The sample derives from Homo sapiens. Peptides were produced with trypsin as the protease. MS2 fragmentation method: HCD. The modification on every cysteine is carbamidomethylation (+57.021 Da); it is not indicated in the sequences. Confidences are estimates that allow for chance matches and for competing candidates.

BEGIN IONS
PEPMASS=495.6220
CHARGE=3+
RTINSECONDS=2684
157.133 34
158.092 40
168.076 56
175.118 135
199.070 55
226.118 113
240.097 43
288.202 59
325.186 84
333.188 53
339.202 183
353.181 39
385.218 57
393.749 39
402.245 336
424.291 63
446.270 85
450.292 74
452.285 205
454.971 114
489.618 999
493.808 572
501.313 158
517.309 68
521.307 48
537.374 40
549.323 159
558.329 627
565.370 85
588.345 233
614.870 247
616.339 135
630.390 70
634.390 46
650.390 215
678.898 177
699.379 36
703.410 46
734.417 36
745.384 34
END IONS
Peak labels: 175.118 is y1, 333.188 is y3, 446.270 is y4, 517.309 is y5, 630.390 is y6, 393.749 is y7++, 450.292 is y8++, 493.808 is y9++, 558.329 is y10++, 614.870 is y11++, 650.390 is y12++, 678.898 is y13++, 549.323 is y10-H2O++, 168.076 is b2-H2O, 240.097 is b3-NH3, 353.181 is b4-NH3, 158.092 is a2, 489.618 is parent-H2O+++
Sequence: QGALESLRLALASR, very high, 99%
Modifications: none; Theoretical neutral mass: 1483.8471 Da; Error: -2.0 ppm; Intensity explained: 63%; From protein: Interferon-related developmental regulator 2 (IFRD2, Q12894); Protein's organism: Homo sapiens; Precursor neutral mass: 1483.844 Da